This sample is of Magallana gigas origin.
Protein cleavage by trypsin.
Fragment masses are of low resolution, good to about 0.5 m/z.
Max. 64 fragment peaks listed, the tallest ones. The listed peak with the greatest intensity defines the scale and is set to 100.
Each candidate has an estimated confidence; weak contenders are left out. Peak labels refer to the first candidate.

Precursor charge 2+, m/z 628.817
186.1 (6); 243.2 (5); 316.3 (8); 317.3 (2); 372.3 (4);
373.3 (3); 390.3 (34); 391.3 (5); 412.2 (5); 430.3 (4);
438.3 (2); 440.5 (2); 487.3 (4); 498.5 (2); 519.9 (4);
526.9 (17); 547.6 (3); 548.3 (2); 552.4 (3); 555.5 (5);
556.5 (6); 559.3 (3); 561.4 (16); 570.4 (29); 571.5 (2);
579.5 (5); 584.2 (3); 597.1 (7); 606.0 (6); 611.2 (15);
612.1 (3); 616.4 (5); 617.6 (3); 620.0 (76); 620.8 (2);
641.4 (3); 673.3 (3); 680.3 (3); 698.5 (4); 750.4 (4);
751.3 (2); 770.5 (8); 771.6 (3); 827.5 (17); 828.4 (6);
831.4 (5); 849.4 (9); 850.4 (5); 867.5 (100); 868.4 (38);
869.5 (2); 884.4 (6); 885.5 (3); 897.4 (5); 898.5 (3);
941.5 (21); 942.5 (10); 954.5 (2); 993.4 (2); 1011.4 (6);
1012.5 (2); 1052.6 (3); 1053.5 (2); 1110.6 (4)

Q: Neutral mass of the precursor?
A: Take the m/z, subtract 1.00728, multiply what remains by 2, and you get 1255.619 Da.

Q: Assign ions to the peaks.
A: y3 +PTV = 316.3 | y5 +GG = 430.3 | y6 +E = 559.3 | y7 +G = 616.4 | y8 +G = 673.3 | y9 +P = 770.5 | y10 +P = 867.5 | y12 +GK = 1052.6 | y12^2 = 526.9 | b4 = 390.3 | b5 +P = 487.3 | b7 +PG = 641.4 | b8 +G = 698.5 | b9 +E = 827.5 | b10 +G = 884.4 | b11 +G = 941.5 | b13^2 +PT = 570.4 | y5-18 = 412.2 | y10-18 = 849.4 | b4-18 = 372.3 | b8-18 = 680.3 | b13-18^2 = 561.4 | prec-18^2 = 620.0 | b4 13C = 391.3 | y9 13C = 771.6 | b9 13C = 828.4 | y10-18 13C = 850.4 | y10 13C = 868.4 | b10 13C = 885.5 | b11 13C = 942.5 | y12 13C = 1053.5

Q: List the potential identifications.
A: FGGKPPGGEGGPTV
Est. probability: 0.99

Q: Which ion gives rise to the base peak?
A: The ion observed at m/z 867.5 is y10. It represents the last 10 residues (PPGGEGGPTV), charge 1+.

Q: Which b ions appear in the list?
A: b4, b5, b7, b8, b9, b10, b11 and b13.